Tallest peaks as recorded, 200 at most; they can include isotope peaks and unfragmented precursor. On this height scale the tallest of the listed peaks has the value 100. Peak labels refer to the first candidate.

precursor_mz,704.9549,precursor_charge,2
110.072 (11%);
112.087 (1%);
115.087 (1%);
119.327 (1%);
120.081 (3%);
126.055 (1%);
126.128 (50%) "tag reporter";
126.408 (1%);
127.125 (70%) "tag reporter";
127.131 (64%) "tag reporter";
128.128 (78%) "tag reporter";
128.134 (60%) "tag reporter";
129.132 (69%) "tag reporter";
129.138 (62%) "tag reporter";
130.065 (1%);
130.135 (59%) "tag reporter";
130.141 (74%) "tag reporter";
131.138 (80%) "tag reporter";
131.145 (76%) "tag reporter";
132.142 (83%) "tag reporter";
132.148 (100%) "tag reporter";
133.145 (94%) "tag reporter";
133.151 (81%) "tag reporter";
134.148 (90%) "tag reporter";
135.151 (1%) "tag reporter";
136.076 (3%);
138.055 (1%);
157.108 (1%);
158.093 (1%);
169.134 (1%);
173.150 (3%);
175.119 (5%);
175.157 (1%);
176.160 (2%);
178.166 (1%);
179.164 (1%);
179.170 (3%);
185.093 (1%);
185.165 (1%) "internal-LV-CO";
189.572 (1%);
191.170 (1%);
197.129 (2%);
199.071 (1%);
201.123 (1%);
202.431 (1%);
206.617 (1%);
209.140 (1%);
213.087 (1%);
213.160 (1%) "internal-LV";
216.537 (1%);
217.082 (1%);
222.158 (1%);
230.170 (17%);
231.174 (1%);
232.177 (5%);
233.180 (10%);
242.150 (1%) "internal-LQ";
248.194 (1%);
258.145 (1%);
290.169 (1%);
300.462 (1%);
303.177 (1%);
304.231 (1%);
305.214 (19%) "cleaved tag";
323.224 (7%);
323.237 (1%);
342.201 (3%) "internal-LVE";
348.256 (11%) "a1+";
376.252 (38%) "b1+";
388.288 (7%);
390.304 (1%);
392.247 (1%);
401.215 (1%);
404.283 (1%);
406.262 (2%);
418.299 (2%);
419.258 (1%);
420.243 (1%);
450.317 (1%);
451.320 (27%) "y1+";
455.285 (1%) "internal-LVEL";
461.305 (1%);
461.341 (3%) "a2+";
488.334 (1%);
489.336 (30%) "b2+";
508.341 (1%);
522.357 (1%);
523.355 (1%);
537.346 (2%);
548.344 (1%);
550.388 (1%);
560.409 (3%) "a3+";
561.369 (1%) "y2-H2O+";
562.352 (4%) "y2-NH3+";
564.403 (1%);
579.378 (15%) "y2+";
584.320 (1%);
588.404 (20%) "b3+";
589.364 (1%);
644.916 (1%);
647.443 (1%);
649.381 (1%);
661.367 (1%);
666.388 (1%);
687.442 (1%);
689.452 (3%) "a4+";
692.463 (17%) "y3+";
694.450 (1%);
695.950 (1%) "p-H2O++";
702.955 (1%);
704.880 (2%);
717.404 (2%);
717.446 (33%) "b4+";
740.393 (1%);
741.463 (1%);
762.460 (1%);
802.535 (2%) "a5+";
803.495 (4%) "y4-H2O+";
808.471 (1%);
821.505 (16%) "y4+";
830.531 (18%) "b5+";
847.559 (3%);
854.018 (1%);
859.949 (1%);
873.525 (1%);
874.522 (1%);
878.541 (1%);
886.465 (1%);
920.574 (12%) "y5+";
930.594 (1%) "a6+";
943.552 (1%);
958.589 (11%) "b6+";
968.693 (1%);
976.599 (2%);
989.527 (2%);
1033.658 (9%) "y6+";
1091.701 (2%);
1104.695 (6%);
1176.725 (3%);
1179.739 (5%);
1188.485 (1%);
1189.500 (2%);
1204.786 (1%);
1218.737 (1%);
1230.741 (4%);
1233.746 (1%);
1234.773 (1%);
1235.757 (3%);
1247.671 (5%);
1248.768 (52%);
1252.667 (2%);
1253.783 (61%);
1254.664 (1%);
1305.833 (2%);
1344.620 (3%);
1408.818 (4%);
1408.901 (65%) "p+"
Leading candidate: [TMTpro]-ALVELQK[TMTpro]
Estimated probability: 0.99
Modified residues: a TMTpro tag on the N-terminus and a TMTpro tag on K7
Elemental formula: C52[13C]14H115N11[15N]4O17
Theoretical neutral mass: 1407.8946 Da
Precursor mass error: +0.4 ppm
Explained intensity: 84%
Precursor neutral mass: 1407.895 Da

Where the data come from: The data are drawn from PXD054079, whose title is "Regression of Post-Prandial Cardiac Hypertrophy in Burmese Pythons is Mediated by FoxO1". This one is from Python bivittatus. Conditions of this sample: material: heart ventricle tissue; mixed: pooled feeding timepoints (TMT multiplex). Cleavage enzyme: trypsin. These spectra were measured on Q Exactive HF-X. Where isotope peaks gave a fragment's charge, it was converted to its singly charged m/z.